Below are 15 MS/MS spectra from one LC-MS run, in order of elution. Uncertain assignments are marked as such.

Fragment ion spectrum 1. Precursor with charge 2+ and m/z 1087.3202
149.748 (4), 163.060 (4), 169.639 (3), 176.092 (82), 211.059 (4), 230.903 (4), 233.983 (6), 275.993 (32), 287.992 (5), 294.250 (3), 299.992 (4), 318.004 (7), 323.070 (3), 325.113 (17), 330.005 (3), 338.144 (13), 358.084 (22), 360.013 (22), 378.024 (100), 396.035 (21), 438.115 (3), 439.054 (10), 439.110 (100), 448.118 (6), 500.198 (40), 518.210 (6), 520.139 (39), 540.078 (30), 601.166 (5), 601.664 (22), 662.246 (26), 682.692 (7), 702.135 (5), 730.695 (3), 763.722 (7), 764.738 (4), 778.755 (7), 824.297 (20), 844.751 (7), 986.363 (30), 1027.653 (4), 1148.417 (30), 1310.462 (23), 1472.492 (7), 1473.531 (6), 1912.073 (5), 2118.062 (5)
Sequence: unidentified

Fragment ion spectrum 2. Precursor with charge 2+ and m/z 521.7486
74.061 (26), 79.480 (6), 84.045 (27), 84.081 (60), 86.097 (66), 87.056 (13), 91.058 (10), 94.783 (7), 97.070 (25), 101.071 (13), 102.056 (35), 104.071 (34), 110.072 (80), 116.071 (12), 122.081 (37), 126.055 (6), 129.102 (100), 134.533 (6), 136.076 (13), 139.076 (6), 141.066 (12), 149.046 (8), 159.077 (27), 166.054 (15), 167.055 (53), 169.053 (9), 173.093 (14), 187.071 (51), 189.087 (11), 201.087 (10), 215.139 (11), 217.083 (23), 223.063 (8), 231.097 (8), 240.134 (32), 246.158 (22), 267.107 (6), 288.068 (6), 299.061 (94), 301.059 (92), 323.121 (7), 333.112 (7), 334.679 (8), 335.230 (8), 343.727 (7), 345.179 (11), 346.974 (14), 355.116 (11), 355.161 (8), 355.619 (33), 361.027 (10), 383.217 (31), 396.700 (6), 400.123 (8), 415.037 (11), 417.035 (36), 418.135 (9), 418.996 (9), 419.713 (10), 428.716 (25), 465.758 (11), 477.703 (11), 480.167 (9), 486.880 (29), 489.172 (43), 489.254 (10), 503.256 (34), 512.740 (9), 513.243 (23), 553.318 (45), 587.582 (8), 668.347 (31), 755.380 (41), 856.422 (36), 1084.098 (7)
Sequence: GETSDGIHRA - 99%
Explained intensity: 35%
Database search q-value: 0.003
Order not fixed by the main ion series: G1-E2, G6-I7, R9-A10
Ions assigned:
74.061: imm T
84.045: imm E-H2O
86.097: imm L/I
102.056: imm E
110.072: imm H
159.077: a2
187.071: b2
246.158: y2
334.679: y6^2
383.217: y3
419.713: y8-H2O^2
428.716: y8^2
512.740: parent-H2O^2
513.243: parent-NH3^2
553.318: y5
668.347: y6
755.380: y7
856.422: y8

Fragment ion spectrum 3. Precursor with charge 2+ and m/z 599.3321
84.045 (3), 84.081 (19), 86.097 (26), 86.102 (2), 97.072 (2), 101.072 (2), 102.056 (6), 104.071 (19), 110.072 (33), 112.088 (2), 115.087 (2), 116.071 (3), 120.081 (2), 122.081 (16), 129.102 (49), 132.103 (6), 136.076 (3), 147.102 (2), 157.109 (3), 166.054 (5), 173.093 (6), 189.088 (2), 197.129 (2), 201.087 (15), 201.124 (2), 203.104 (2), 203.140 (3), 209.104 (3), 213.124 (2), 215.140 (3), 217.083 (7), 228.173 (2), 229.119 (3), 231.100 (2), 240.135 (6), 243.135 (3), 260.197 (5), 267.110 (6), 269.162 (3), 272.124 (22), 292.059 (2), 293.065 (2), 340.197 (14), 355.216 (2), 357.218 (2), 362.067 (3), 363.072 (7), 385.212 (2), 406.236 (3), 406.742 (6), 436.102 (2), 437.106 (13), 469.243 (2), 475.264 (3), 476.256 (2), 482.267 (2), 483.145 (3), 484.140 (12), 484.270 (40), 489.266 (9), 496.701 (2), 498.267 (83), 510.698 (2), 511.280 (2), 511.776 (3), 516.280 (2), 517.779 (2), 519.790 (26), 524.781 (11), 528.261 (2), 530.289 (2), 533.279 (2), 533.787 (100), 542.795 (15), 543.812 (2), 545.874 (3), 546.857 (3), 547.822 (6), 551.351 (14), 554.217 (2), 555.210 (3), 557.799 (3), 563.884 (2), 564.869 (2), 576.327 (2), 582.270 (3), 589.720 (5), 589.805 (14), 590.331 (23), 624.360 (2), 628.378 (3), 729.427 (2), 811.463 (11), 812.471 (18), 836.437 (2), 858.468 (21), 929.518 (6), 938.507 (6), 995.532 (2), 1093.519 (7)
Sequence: REKTLTEHAL - 98%
Explained intensity: 43%
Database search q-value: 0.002
Order not fixed by the main ion series: R1-L5
Ions assigned:
84.045: imm E-H2O
84.081: imm K-NH3
86.097: imm L/I
102.056: imm E
110.072: imm H
112.088: imm R-NH3
132.103: y1
203.140: y2
340.197: y3
469.243: y4
489.266: b8-H2O^2
498.267: b8^2
524.781: b9-H2O^2
533.787: b9^2
590.331: parent-H2O^2
628.378: b5
729.427: b6
858.468: b7
995.532: b8

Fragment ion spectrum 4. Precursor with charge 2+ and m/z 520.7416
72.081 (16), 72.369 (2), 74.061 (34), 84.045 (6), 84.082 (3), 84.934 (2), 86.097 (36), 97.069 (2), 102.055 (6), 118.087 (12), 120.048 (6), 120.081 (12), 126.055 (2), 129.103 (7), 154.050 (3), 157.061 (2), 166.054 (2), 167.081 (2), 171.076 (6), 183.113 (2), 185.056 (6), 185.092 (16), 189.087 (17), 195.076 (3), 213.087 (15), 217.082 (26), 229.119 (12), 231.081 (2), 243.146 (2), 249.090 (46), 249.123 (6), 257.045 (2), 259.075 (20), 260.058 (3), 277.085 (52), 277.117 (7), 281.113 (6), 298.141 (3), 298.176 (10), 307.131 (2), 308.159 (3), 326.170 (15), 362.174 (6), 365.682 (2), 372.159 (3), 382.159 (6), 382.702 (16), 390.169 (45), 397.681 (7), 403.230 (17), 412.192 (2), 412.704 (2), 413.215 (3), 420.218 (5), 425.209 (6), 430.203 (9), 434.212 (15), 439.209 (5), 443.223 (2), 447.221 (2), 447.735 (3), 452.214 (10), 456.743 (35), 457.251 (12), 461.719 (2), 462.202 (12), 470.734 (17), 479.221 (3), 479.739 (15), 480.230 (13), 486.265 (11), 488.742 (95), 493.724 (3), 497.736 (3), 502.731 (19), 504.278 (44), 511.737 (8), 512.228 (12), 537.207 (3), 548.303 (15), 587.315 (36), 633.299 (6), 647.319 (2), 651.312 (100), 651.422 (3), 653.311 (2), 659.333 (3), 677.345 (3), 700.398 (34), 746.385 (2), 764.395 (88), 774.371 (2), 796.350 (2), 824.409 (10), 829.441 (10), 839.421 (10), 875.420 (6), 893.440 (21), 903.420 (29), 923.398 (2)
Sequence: M(ox)ELASMPFV - 25%
Ions assigned:
72.081: imm V
84.045: imm E-H2O
86.097: imm L/I
102.055: imm E
118.087: y1
120.048: a1
120.081: imm F
213.087: b2-CH4SO
249.090: a2
259.075: b2-H2O
277.085: b2
326.170: b3-CH4SO
362.174: a3
372.159: b3-H2O
390.169: b3
488.742: parent-CH4SO^2
511.737: parent-H2O^2
512.228: parent-NH3^2
633.299: y6-H2O
651.312: y6
746.385: y7-H2O
764.395: y7
875.420: y8-H2O
893.440: y8
923.398: b8

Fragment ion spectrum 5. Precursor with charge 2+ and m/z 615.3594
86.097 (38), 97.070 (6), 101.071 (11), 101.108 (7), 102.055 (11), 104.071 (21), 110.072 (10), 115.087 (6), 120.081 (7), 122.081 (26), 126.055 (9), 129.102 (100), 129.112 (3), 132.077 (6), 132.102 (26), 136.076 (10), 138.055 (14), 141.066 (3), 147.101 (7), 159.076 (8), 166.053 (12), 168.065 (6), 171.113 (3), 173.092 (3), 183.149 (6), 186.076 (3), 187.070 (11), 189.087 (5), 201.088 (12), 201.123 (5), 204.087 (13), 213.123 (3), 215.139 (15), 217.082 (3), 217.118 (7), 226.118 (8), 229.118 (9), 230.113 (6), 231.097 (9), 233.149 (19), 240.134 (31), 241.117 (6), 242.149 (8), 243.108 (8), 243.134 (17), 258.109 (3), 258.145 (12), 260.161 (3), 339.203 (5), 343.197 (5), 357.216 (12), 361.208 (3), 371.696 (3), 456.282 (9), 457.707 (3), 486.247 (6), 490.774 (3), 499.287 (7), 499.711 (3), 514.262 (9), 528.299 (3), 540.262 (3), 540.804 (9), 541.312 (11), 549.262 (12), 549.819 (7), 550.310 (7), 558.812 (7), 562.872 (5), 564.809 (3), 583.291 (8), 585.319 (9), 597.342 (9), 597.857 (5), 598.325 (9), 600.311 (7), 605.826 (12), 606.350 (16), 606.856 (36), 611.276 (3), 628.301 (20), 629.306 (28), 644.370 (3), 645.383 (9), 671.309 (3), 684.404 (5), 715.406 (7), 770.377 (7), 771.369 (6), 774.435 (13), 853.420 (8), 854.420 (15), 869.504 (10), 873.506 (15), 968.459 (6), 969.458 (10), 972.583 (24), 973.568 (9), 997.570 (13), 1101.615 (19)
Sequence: KEVVEKGVQTL - 99%
Explained intensity: 33%
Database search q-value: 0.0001
Order not fixed by the main ion series: K6-V8
Ions assigned:
86.097: imm L/I
101.071: imm Q
101.108: a1
102.055: imm E
132.102: y1
215.139: y2-H2O
233.149: y2
240.134: b2-H2O
241.117: b2-NH3
258.145: b2
339.203: b3-H2O
343.197: y3-H2O
357.216: b3
361.208: y3
456.282: b4
490.774: b9-NH3^2
499.287: b9^2
540.804: b10-H2O^2
549.819: b10^2
585.319: b5
606.350: parent-H2O^2
774.435: y7
869.504: b8
873.506: y8
972.583: y9
997.570: b9
1101.615: y10

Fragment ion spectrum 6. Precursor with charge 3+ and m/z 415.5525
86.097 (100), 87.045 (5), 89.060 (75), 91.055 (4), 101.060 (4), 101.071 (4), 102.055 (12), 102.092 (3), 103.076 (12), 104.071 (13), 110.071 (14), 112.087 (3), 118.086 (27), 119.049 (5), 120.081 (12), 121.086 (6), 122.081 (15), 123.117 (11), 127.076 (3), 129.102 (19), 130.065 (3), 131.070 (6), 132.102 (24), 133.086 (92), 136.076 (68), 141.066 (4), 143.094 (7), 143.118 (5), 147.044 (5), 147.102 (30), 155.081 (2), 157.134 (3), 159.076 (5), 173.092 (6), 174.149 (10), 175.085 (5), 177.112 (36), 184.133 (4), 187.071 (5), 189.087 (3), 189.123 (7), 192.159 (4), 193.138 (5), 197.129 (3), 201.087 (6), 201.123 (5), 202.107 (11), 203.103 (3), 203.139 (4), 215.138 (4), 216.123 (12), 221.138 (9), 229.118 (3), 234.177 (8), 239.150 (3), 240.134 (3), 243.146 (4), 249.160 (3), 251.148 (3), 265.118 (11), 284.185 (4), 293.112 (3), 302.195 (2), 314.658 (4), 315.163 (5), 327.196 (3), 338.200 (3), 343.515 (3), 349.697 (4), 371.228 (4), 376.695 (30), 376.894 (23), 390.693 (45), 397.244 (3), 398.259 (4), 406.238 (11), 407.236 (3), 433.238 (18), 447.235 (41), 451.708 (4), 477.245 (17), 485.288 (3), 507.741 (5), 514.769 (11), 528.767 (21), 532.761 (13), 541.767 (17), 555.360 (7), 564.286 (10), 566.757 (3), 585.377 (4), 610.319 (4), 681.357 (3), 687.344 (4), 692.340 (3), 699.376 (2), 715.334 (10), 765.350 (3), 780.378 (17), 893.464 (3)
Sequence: YERPPHLYAV - 99%
Explained intensity: 33%
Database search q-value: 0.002
Order not fixed by the main ion series: Y1-E2, R3-P4, P5-H6
Ions assigned:
86.097: imm L/I
102.055: imm E
110.071: imm H
112.087: imm R-NH3
118.086: y1
136.076: imm Y
189.123: y2
265.118: a2
293.112: b2
390.693: b6^2
447.235: b7^2
528.767: b8^2
564.286: b9^2
699.376: y6
780.378: b6
893.464: b7

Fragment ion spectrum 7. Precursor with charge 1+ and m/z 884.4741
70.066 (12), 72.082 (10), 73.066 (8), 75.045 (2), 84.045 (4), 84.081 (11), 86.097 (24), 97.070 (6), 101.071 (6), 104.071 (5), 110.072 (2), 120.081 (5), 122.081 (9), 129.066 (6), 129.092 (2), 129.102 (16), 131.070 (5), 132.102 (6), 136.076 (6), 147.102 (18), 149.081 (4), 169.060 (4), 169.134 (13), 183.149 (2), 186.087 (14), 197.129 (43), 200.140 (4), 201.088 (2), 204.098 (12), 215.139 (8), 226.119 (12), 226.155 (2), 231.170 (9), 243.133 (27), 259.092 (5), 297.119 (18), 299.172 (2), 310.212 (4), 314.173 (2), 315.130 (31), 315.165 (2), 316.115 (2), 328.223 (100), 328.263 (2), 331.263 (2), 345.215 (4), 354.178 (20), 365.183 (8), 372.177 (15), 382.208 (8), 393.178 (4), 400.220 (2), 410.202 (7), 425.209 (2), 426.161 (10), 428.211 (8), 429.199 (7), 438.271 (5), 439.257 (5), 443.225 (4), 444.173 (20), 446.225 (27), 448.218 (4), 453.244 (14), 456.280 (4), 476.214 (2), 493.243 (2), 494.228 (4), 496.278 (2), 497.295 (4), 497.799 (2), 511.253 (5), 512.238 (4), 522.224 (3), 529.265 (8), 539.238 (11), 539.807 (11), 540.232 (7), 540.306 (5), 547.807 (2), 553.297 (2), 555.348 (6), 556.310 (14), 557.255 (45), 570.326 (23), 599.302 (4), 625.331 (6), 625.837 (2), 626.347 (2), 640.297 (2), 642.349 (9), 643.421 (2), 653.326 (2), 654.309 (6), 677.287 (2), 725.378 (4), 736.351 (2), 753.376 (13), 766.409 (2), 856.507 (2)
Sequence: IEEGQPVL - 98%
Explained intensity: 49%
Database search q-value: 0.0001
Order not fixed by the main ion series: I1-E2
Ions assigned:
70.066: imm P
72.082: imm V
84.045: imm E-H2O
86.097: imm L/I
101.071: imm Q
132.102: y1
215.139: a2
231.170: y2
243.133: b2
297.119: int EGQ-H2O
310.212: y3-H2O
315.130: int EGQ
316.115: int EEG
328.223: y3
372.177: b3
382.208: int GQPV
429.199: b4
438.271: y4-H2O
439.257: y4-NH3
444.173: int EEGQ
456.280: y4
496.278: y5-NH3
529.265: a5
539.238: b5-H2O
540.232: b5-NH3
557.255: b5
642.349: y6
654.309: b6
725.378: a7
736.351: b7-NH3
753.376: b7

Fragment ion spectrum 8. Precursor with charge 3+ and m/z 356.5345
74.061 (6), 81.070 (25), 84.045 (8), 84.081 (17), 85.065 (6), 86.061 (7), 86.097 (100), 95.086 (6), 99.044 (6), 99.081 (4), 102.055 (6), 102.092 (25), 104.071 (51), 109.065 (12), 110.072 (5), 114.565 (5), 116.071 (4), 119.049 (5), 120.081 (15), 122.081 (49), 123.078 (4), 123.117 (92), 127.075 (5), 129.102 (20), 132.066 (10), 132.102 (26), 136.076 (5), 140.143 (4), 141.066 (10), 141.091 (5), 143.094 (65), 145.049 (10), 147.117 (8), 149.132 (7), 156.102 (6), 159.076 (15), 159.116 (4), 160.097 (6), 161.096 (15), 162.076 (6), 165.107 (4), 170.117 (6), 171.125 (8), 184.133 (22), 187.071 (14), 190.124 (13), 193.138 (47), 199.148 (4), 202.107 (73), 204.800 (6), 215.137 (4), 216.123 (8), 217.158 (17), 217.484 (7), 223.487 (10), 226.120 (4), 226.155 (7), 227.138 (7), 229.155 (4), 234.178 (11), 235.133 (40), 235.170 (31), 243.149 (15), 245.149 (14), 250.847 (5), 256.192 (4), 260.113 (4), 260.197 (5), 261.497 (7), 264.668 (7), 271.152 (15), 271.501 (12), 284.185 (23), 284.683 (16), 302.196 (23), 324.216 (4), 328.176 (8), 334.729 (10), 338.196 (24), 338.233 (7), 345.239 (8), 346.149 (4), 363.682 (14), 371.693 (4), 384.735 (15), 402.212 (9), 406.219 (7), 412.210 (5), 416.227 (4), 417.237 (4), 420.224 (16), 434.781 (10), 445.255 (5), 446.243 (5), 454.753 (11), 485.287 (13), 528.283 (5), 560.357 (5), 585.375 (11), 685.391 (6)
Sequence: no reliable match

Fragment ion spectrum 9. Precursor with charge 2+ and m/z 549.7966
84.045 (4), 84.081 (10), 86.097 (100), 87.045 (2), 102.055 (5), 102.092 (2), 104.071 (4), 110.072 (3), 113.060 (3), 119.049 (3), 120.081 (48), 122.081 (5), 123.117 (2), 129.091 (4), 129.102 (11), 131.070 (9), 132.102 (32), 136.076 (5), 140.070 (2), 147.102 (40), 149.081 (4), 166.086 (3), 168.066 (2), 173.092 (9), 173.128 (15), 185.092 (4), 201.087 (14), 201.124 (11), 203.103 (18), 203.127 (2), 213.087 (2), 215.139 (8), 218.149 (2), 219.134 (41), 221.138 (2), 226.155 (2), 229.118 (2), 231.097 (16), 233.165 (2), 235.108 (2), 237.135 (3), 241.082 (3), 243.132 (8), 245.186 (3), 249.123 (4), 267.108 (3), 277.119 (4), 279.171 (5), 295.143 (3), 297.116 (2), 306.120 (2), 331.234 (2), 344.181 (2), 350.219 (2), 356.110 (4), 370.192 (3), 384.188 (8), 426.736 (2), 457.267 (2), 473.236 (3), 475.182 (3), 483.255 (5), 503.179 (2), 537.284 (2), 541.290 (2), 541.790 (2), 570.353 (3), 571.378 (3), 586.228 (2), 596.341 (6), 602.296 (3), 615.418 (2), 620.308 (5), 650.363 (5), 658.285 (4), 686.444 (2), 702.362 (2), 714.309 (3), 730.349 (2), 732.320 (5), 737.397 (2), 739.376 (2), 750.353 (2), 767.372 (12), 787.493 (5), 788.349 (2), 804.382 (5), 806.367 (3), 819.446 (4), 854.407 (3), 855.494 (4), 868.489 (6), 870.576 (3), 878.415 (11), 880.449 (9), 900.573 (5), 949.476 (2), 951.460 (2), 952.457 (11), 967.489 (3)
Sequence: TENKFFISI - 99%
Explained intensity: 51%
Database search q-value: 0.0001
Order not fixed by the main ion series: T1-E2, N3-K4
Ions assigned:
84.045: imm E-H2O
84.081: imm K-NH3
86.097: imm L/I
102.055: imm E
120.081: imm F
132.102: y1
201.124: y2-H2O
203.103: a2
213.087: b2-H2O
219.134: y2
231.097: b2
295.143: int FF
384.188: b6^2
473.236: b4
537.284: int NKFF
602.296: b5-H2O
620.308: b5
739.376: a6
750.353: b6-NH3
767.372: b6
868.489: y7
880.449: b7
949.476: b8-H2O
967.489: b8

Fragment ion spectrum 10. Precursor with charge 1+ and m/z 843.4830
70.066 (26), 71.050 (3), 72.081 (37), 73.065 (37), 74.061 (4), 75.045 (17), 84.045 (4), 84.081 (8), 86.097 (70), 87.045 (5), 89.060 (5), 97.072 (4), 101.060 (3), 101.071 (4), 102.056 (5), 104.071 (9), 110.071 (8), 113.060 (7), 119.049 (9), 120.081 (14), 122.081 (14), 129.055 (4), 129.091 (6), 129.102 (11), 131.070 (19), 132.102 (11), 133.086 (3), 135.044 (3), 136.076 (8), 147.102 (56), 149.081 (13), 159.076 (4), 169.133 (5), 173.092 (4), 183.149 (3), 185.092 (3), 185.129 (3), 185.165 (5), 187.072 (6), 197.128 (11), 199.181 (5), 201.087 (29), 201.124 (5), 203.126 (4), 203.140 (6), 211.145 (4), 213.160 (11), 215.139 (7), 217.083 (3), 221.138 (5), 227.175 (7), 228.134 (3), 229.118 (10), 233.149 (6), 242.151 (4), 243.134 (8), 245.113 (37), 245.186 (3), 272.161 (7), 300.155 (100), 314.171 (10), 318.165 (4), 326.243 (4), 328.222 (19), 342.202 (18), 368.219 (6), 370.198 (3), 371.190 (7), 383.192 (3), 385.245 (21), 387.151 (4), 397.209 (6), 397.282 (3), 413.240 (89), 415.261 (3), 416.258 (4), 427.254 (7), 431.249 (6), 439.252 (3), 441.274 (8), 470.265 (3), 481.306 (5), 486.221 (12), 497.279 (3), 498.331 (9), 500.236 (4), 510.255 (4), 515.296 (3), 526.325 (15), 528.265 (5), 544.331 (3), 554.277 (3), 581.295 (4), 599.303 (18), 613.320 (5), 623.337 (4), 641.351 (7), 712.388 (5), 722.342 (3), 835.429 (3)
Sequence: AEVLIDAL - 85%
Explained intensity: 43%
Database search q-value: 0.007
Order not fixed by the main ion series: A1-E2
Ions assigned:
72.081: imm V
84.045: imm E-H2O
86.097: imm L/I
102.056: imm E
132.102: y1
173.092: a2
185.129: y2-H2O
201.087: b2
203.140: y2
272.161: a3
300.155: b3
318.165: y3
326.243: int VLI
342.202: int EVL
385.245: a4
413.240: b4
431.249: y4
441.274: int VLID
498.331: a5
526.325: b5
544.331: y5
623.337: b6-H2O
641.351: b6
712.388: b7

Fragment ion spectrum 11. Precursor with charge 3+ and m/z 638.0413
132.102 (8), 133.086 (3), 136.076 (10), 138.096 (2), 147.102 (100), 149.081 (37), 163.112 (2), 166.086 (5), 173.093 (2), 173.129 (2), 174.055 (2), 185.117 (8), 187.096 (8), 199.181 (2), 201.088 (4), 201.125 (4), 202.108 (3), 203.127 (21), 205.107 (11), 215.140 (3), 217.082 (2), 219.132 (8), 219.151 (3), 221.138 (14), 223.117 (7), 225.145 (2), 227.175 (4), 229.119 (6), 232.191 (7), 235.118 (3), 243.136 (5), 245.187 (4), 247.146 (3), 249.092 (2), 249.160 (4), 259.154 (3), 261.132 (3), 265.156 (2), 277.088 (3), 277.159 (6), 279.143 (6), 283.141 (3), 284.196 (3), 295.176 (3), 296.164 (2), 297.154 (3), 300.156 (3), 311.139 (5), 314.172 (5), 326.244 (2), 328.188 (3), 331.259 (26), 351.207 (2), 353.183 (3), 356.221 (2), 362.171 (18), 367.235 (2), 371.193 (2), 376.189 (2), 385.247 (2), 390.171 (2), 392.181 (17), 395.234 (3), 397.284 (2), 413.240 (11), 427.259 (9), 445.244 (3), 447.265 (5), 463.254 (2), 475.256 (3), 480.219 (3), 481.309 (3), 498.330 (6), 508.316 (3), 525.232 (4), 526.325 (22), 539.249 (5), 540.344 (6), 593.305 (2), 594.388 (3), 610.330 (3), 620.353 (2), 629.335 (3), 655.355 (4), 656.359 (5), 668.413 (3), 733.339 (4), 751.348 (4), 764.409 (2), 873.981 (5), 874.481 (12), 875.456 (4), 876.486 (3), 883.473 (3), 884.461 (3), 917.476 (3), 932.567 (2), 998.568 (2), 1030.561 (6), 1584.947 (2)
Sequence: unassigned

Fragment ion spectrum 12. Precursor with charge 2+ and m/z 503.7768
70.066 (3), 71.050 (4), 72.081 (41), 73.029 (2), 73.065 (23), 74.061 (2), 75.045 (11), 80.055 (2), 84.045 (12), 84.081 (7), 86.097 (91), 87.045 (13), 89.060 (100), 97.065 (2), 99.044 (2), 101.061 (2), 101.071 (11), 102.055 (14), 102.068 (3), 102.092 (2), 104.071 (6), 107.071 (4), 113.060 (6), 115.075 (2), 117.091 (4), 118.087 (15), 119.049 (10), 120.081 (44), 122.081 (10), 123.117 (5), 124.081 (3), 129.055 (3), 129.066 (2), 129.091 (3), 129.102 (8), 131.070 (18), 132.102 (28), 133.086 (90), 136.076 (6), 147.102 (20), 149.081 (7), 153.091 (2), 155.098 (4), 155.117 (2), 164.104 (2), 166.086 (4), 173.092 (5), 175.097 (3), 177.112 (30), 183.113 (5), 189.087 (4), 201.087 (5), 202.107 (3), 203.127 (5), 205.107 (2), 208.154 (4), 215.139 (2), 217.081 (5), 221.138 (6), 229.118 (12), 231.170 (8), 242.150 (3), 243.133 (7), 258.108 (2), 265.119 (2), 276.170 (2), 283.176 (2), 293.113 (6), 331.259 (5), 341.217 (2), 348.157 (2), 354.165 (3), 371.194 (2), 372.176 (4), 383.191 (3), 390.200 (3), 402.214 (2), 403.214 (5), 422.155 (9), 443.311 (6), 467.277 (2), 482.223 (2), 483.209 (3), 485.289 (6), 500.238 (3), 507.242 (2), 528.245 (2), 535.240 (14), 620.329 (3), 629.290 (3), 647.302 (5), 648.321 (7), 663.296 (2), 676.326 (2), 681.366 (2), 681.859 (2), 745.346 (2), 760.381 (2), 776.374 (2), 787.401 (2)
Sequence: YEELIQVL - 98%
Explained intensity: 30%
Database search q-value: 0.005
Order not fixed by the main ion series: Y1-E2
Ions assigned:
72.081: imm V
84.045: imm E-H2O
86.097: imm L/I
101.071: imm Q
102.055: imm E
132.102: y1
136.076: imm Y
231.170: y2
265.119: a2
293.113: b2
341.217: y3-H2O
354.165: int EEL-H2O
372.176: int EEL
422.155: b3
507.242: a4
535.240: b4
620.329: a5
648.321: b5

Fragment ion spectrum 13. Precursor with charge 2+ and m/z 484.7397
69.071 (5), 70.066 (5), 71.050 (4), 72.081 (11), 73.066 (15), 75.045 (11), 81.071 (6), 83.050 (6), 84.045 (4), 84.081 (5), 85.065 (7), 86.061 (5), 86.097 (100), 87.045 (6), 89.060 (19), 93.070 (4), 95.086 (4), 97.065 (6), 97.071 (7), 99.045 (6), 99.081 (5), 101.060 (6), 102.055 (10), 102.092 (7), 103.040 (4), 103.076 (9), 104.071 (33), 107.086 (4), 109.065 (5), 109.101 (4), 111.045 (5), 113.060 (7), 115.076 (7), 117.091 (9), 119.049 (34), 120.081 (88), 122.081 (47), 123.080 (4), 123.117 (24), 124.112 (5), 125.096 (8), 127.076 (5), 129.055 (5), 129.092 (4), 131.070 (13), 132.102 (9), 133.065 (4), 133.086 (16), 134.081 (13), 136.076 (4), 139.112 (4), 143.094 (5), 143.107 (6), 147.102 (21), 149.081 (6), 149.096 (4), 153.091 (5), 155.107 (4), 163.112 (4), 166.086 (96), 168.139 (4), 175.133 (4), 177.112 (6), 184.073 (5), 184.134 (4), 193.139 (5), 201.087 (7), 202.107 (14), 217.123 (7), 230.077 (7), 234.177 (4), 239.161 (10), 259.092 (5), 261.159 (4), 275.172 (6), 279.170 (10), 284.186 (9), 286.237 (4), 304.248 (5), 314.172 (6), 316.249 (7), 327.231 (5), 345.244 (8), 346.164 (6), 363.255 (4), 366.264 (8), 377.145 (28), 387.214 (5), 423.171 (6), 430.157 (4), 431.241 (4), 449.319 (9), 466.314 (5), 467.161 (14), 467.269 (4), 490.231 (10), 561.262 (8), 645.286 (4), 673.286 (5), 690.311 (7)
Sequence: NDFLAEIF - 90%
Explained intensity: 36%
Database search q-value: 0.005
Order not fixed by the main ion series: N1-D2
Ions assigned:
84.045: imm E-H2O
86.097: imm L/I
102.055: imm E
120.081: imm F
166.086: y1
230.077: b2
261.159: y2-H2O
279.170: y2
314.172: int LAE
377.145: b3
490.231: b4
561.262: b5
673.286: b6-NH3
690.311: b6

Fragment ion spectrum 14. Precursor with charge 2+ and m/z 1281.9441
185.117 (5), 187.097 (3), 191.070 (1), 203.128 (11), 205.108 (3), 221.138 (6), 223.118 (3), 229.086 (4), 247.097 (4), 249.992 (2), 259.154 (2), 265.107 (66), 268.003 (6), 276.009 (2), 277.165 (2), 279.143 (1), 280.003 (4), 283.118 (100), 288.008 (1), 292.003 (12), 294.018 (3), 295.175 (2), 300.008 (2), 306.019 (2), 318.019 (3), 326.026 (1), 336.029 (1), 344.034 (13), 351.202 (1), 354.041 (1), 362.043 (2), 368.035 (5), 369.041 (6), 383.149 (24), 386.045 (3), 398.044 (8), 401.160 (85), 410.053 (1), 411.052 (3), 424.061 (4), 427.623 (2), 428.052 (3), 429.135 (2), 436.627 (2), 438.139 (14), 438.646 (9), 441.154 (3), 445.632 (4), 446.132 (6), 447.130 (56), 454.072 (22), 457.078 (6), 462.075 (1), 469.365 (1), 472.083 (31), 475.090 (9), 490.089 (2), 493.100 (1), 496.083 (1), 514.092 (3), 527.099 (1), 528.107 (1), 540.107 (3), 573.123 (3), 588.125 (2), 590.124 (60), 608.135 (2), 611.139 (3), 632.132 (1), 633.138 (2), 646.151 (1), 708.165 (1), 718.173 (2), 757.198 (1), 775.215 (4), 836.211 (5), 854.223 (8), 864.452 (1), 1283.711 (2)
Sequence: unassigned

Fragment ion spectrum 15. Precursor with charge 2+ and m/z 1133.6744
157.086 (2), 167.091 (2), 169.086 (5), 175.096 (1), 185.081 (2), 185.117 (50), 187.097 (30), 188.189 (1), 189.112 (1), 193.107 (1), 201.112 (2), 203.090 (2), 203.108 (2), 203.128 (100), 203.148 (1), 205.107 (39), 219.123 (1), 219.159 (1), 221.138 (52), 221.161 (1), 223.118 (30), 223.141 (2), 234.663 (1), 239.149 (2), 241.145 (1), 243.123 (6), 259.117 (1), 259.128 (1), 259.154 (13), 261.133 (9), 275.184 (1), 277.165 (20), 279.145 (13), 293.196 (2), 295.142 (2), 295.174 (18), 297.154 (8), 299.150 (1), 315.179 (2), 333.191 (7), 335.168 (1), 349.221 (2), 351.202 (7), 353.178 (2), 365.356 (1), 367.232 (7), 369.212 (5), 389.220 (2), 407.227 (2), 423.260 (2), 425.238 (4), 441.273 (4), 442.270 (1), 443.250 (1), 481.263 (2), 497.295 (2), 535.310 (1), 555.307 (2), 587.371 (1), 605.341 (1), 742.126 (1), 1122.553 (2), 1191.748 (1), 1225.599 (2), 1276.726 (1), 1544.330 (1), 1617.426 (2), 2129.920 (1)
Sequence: no reliable match

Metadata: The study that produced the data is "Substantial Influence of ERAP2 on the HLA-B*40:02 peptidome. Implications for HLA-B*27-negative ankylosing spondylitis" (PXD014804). The sample analysed here came from Homo sapiens. The sample: strain: HMy2.C1R transfected with HLA-B*40:02; material: B lymphoblastoid cells; extract: HLA class I-bound peptides (W6/32 immunoaffinity, acid elution). No enzymatic digestion preceded the measurement of these peptides. Spectra were acquired by HCD fragmentation; the instrument was Q Exactive.